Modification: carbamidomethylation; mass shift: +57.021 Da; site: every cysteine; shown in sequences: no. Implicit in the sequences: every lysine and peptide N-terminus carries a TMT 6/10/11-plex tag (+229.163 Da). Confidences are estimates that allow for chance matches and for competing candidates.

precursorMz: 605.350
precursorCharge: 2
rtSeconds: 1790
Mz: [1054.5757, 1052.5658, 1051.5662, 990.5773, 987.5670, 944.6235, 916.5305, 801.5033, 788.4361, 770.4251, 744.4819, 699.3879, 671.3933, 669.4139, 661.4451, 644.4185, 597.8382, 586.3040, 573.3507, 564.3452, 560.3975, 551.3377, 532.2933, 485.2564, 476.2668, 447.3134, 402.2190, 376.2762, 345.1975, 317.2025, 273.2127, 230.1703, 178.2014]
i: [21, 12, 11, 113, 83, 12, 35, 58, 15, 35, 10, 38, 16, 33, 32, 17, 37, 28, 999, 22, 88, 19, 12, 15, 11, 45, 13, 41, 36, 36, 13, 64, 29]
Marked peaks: y1+ +K = 376.2762; y2+ +A = 447.3134; y3+ +I = 560.3975; y4+ +T = 661.4451; b1+ +D = 345.1975; b2+ +G = 402.2190; y4-NH3+ = 644.4185; y5-CH4SO+ = 744.4819; y6-CH4SO+ = 801.5033; b3-CH4SO+ = 485.2564; b4-CH4SO+ = 586.3040; b5-CH4SO+ = 699.3879; b6-CH4SO+ = 770.4251; a1+ = 317.2025; parent-CH4SO++ = 573.3507; intact tag = 230.1703
Putative peptide: DGM(+15.99)TIAK
Probability correct: 99%
Close rivals: none
Modifications: oxidation on M3 | Calculated mass: 1208.6841 Da | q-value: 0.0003 | From protein: Aldehyde dehydrogenase, mitochondrial (Aldh2, P47738) | Position in protein: 410-416 | Order not fixed by the main ion series: none

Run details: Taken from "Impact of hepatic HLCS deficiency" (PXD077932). Sample origin: Mus musculus. Digestion protease: trypsin. Tandem mass spectra were obtained on Orbitrap Fusion Lumos by means of HCD fragmentation.